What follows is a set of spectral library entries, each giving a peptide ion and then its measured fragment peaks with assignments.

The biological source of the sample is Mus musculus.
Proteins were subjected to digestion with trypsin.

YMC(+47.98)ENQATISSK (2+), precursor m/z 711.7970
129.102 Th / 34 y1-H2O
130.086 Th / 12 y1-NH3
136.076 Th / 84 imm(Y)
147.113 Th / 27 y1
175.119 Th / 27
219.113 Th / 62
234.145 Th / 33 y2
239.114 Th / 10
240.098 Th / 12
267.116 Th / 72 a2
274.187 Th / 14
295.110 Th / 28 b2
321.176 Th / 100 y3
338.152 Th / 34
387.132 Th / 35
397.179 Th / 9
434.261 Th / 36 y4
493.173 Th / 12
523.144 Th / 11 internal C(+47.98)ENQ
535.309 Th / 53 y5
575.148 Th / 13 b4
588.339 Th / 9 y6-H2O
606.346 Th / 58 y6
662.320 Th / 12
670.324 Th / 22
670.823 Th / 25
684.347 Th / 9
694.307 Th / 9
702.324 Th / 22
702.826 Th / 23
717.378 Th / 10 y7-NH3
734.403 Th / 14 y7
776.373 Th / 23
817.245 Th / 11 b6
831.419 Th / 13 y8-NH3
848.445 Th / 48 y8
905.413 Th / 22
977.483 Th / 12 y9
1018.497 Th / 15
1101.530 Th / 11
Posterior probability: 90%

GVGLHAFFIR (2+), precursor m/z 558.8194
110.072 Th / 60 imm(H)
120.081 Th / 11 imm(F)
129.102 Th / 47 a2
136.076 Th / 6
143.118 Th / 14
157.097 Th / 20 b2
173.128 Th / 32
175.119 Th / 42 y1
201.124 Th / 12
209.103 Th / 17 internal HA
212.103 Th / 9
214.119 Th / 43 b3
271.178 Th / 6 y2-NH3
299.207 Th / 15
308.171 Th / 13 internal GLH
325.186 Th / 6
366.182 Th / 6 internal AFF
395.721 Th / 82 y6++
435.271 Th / 13 y3
436.269 Th / 13
441.219 Th / 9
452.263 Th / 6 y7++
463.256 Th / 10
480.774 Th / 28 y8++
490.731 Th / 6
530.308 Th / 7 y9++
530.798 Th / 7
541.300 Th / 8
549.819 Th / 9 parent-H2O++
578.277 Th / 8
582.340 Th / 48 y4
639.354 Th / 6
653.377 Th / 100 y5
677.347 Th / 6
746.462 Th / 11
790.435 Th / 89 y6
903.518 Th / 6 y7
960.542 Th / 37 y8
963.532 Th / 9
980.459 Th / 7
Posterior probability: 99%

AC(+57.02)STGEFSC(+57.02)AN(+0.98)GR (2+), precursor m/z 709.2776
115.087 Th / 12
120.081 Th / 3 imm(F)
126.055 Th / 4
133.043 Th / 7 imm(C(cam))
138.055 Th / 5
141.066 Th / 4
157.061 Th / 3
171.076 Th / 4
175.119 Th / 12 y1
183.077 Th / 4
187.071 Th / 4 internal GE
204.080 Th / 25 a2
210.087 Th / 7
215.048 Th / 33
228.098 Th / 30
232.075 Th / 52 b2
232.140 Th / 100 y2
248.070 Th / 4 internal C(+57.02)S
301.096 Th / 7 b3-H2O
319.106 Th / 8 b3
329.155 Th / 6 y3-H2O
330.140 Th / 3 y3-NH3
331.106 Th / 4
347.167 Th / 27 y3
375.151 Th / 3 internal STGE
384.130 Th / 3
402.144 Th / 7 b4-H2O
418.204 Th / 14 y4
575.731 Th / 4
578.234 Th / 17 y5
665.266 Th / 44 y6
691.343 Th / 4
812.334 Th / 53 y7
941.378 Th / 20 y8
980.379 Th / 4
998.399 Th / 59 y9
1099.447 Th / 36 y10
1150.456 Th / 9
1168.469 Th / 6 y11-H2O
1186.479 Th / 77 y11
Posterior probability: 99%

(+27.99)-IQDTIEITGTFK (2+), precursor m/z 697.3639
101.071 Th / 33 imm(Q)
110.072 Th / 16
114.092 Th / 35 a1
120.081 Th / 59 imm(F)
129.066 Th / 33
129.102 Th / 56 y1-H2O
130.086 Th / 14 y1-NH3
136.076 Th / 55
142.086 Th / 24 b1
147.113 Th / 27 y1
159.091 Th / 19
159.113 Th / 41
175.119 Th / 24
185.165 Th / 17
187.144 Th / 14 internal TI-CO
201.123 Th / 15
215.139 Th / 14 internal TI
229.118 Th / 17
242.150 Th / 23 a2
244.091 Th / 20 internal QD
270.145 Th / 75 b2
294.181 Th / 32 y2
367.161 Th / 17 b3-H2O
385.171 Th / 37 b3
440.287 Th / 20
450.198 Th / 17
452.251 Th / 42 y4
468.208 Th / 67 b4-H2O
486.218 Th / 24 b4
553.297 Th / 66 y5
581.293 Th / 31 b5-H2O
666.383 Th / 43 y6
777.417 Th / 23 y7-H2O
795.424 Th / 100 y7
821.403 Th / 14
908.509 Th / 60 y8
1009.560 Th / 33 y9
1053.510 Th / 22
1106.569 Th / 17 y10-H2O
1124.578 Th / 40 y10
Posterior probability: 90%